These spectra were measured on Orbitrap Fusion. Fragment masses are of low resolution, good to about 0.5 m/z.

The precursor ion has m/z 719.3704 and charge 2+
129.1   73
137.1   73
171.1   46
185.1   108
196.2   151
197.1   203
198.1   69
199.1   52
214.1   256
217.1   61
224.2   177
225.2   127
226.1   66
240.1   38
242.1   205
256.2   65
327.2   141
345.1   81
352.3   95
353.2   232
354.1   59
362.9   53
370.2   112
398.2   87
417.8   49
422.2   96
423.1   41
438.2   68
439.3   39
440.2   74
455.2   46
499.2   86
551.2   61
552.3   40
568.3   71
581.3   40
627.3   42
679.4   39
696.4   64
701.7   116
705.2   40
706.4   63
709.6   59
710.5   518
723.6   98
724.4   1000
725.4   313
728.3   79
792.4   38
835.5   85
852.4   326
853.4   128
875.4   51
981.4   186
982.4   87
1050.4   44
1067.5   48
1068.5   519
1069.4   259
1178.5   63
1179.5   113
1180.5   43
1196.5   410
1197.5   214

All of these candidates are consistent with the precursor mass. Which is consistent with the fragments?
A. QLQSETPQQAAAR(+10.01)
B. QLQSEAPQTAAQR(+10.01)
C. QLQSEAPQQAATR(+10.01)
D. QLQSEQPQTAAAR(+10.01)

Answer: D, QLQSEQPQTAAAR(+10.01). The matched b and y ions number 10 for A, 8 for B, 7 for C and 14 for D.

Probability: 0.99
Marked peaks:
- y1, 185.1
- a2, 214.1
- b2-H2O, 224.2
- b2, 242.1
- y2, 256.2
- y3, 327.2
- b3-H2O, 352.3
- b3-NH3, 353.2
- b3-NH3 isotope, 354.1
- y7(2+), 362.9
- b3, 370.2
- y4, 398.2
- b4-NH3, 440.2
- y5, 499.2
- b5-H2O, 568.3
- y6, 627.3
- b6-H2O, 696.4
- y7-H2O, 706.4
- p-H2O(2+), 710.5
- y7, 724.4
- y7 isotope, 725.4
- y8-NH3, 835.5
- y8, 852.4
- y8 isotope, 853.4
- y9, 981.4
- y9 isotope, 982.4
- y10-H2O, 1050.4
- y10, 1068.5
- y10 isotope, 1069.4
- y11-H2O, 1178.5
- y11-NH3, 1179.5
- y11-NH3 isotope, 1180.5
- y11, 1196.5
- y11 isotope, 1197.5